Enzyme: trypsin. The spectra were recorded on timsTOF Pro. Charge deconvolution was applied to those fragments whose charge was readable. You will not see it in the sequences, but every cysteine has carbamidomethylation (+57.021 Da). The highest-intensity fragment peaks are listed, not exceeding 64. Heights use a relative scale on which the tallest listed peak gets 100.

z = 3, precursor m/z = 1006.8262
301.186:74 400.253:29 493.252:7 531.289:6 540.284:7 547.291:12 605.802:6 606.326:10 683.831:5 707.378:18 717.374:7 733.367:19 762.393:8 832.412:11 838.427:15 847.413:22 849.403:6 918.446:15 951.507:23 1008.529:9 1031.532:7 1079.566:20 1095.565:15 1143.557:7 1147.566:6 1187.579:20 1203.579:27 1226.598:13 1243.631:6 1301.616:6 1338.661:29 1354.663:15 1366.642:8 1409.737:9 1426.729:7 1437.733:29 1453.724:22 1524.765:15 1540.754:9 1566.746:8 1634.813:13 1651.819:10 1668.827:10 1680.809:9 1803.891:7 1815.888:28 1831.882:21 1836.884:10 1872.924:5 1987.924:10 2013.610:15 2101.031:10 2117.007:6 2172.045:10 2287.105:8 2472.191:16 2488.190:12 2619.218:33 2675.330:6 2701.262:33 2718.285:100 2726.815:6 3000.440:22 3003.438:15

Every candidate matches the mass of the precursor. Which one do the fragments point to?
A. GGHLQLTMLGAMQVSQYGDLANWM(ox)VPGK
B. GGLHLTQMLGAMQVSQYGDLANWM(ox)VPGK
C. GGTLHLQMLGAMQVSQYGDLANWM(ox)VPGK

A, sequence GGHLQLTMLGAMQVSQYGDLANWM(ox)VPGK. Matched b and y fragment ions: 32 for A, 30 for B and 30 for C.

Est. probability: 98%
Ions assigned: y3+ = 301.19, y4+ = 400.25, y5+ = 547.29, y6+ = 733.37, y7+ = 847.41, y8+ = 918.45, y9+ = 1031.53, y11+ = 1203.58, y12+ = 1366.64, y12++ = 683.83, y15+ = 1680.81, b5+ = 493.25, b6+ = 606.33, b7+ = 707.38, b8+ = 838.43, b9+ = 951.51, b10+ = 1008.53, b11+ = 1079.57, b11++ = 540.28, b12++ = 605.80, b13+ = 1338.66, b14+ = 1437.73, b15+ = 1524.77, b17+ = 1815.89, b18+ = 1872.92, b19+ = 1987.92, b20+ = 2101.03, b21+ = 2172.05, b22++ = 1143.56, b23+ = 2472.19, b24+ = 2619.22, b25+ = 2718.29, b11-H2O++ = 531.29, b16-H2O+ = 1634.81, b24-NH3++ = 1301.62, b25-NH3+ = 2701.26, a14+ = 1409.74